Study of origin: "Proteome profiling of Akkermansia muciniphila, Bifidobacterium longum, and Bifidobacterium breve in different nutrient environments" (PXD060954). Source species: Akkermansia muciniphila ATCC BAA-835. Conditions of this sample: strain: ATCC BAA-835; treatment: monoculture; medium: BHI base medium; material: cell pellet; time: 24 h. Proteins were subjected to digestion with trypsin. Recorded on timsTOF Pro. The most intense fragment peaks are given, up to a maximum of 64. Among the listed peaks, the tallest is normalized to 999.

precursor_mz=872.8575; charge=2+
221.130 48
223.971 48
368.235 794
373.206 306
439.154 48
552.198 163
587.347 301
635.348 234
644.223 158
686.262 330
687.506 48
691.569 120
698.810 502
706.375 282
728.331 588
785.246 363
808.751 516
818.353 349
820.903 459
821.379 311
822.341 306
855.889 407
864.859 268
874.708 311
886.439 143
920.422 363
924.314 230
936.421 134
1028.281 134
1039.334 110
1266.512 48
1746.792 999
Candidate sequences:
1) MC[Carbamidomethyl]GHGEHDDASYIPR (strong, 90%)
PTMs: carbamidomethylation on C2
Theoretical neutral mass: 1743.7093 Da
Cleavages seen: 4 of 14
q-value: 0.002
Source protein: 2-oxoisovalerate dehydrogenase subunit alpha (Amuc_0887, B2UQI5)
Organism: Akkermansia muciniphila
Observed mass: 1743.700 Da
Order taken from the database: M1-G3, H4-D8, S11-R15
Peak labels: 368.235 y3-NH3+ | 698.810 y12++ | 706.375 y6+ | 635.348 y5+ | 924.314 b8+ | 1039.334 b9+ | 439.154 internal GEHD